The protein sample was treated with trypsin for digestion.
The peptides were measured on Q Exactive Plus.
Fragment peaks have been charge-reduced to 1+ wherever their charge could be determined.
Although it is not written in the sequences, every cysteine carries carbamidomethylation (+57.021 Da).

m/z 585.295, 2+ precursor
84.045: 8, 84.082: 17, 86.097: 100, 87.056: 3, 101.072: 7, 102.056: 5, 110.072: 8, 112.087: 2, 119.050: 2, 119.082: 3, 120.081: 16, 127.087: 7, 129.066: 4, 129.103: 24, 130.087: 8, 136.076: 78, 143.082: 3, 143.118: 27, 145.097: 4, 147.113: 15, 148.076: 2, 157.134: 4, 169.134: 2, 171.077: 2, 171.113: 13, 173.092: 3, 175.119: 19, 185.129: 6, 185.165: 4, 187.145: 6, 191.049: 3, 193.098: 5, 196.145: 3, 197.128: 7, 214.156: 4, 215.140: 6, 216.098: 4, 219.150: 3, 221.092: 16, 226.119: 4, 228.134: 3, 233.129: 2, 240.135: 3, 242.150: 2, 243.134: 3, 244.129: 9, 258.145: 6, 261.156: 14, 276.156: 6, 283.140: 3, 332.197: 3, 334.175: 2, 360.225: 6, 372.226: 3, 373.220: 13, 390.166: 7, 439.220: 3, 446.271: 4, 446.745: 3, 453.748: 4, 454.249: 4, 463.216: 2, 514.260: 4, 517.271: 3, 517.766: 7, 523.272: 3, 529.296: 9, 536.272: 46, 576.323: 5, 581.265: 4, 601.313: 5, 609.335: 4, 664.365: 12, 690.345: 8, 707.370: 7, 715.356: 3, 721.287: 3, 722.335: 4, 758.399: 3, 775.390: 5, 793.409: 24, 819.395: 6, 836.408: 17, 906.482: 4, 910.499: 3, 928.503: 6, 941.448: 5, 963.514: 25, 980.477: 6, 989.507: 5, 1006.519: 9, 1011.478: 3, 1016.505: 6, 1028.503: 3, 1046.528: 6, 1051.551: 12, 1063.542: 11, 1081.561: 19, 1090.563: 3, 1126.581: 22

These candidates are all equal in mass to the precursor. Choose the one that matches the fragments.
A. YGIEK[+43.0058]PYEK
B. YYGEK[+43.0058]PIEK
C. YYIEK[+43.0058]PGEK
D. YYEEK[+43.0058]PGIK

Option A, YGIEK[+43.0058]PYEK. In terms of matched b and y ions, the counts are 10 for A, 3 for B, 3 for C and 2 for D.

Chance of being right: 90%
Matched peaks: 84.045 = imm. E-H2O, 84.082 = imm. K-NH3, 86.097 = imm. L/I, 102.056 = imm. E, 129.103 = y1-H2O, 130.087 = y1-NH3, 136.076 = imm. Y, 147.113 = y1, 193.098 = a2, 221.092 = b2, 258.145 = y2-H2O, 276.156 = y2, 334.175 = b3, 390.166 = internal PYE, 439.220 = y3, 463.216 = b4, 536.272 = y4, 690.345 = y5-NH3, 707.370 = y5, 819.395 = y6-NH3, 836.408 = y6, 989.507 = y8-NH3, 1006.519 = y8